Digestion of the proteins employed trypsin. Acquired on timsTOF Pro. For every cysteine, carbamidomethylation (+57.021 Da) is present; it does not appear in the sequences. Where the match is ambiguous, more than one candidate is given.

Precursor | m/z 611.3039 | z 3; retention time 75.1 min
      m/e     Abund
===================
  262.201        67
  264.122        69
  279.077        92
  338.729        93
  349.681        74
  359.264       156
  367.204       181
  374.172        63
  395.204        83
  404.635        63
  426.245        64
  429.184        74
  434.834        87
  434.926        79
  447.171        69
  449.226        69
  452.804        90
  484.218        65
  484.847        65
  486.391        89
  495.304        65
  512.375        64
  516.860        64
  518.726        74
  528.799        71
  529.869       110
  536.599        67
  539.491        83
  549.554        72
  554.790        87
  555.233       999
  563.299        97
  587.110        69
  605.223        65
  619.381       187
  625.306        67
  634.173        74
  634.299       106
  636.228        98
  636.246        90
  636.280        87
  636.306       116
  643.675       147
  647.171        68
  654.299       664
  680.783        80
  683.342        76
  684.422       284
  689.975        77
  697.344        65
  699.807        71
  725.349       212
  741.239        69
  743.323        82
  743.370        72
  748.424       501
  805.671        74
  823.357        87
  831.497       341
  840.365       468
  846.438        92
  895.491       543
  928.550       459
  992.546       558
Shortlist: {"SHGICVADPFEM(ox)IVLK": "99%"}
Modifications: oxidation on M12
Bond coverage: 9 of 15
Protein match: Complement C3 (A0A674B3H0)
Location: 926-941
Order taken from the database: S1-I4, A7-D8, V14-K16
Annotation: 359.264 y3; 619.381 y5; 748.424 y6; 895.491 y7; 992.546 y8; 395.204 b4; 555.233 b5; 654.299 b6; 840.365 b8; 680.783 b12^2; 684.422 y6-CH4SO; 831.497 y7-CH4SO; 928.550 y8-CH4SO; 374.172 internal-PFE